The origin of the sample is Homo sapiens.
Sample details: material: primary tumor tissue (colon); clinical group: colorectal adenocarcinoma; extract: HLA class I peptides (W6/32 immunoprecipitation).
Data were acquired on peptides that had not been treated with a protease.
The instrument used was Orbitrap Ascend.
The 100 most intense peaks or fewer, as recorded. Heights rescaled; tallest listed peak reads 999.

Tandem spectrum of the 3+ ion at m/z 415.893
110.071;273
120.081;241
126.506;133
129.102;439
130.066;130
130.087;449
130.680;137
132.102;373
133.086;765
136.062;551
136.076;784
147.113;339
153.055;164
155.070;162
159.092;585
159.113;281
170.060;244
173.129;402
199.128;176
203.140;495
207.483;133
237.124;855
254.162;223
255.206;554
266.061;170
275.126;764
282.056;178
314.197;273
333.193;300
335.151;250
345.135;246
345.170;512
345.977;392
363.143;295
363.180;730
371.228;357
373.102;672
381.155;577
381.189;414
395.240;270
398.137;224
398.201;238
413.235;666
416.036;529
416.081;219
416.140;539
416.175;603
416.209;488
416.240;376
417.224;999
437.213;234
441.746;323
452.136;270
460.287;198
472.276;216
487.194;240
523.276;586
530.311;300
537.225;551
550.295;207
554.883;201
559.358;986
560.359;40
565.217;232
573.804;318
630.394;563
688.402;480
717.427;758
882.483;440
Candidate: VTYGHELIWK [almost certain]
PTMs: none
Elemental formula: C60H88N14O15
Theoretical neutral mass: 1244.6554 Da
Matched intensity: 30%
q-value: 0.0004
Protein: Presenilin-associated rhomboid-like protein, mitochondrial (PARL, Q9H300)
Residues: 346-355
Taxon: Homo sapiens
Stretches of unproven order: none
Fragment annotation:
- 147.113: y1
- 333.193: y2
- 559.358: y4
- 688.402: y5
- 413.235: y6(2+)
- 882.483: y7
- 441.746: y7(2+)
- 523.276: y8(2+)
- 573.804: y9(2+)
- 129.102: y1-18
- 130.087: y1-17
- 335.151: b6-18(2+)
- 173.129: a2
- 437.213: int. GHEL
- 487.194: int. YGHE
- 110.071: imm. H
- 136.076: imm. Y
- 159.092: imm. W
- 560.359: y4 13C
Probably co-isolated: RPYLSAVRATL [z=3] - y1 132.102, b2 254.162, b3 417.224, y4 460.287, b4 530.311, y6 630.394, y7 717.427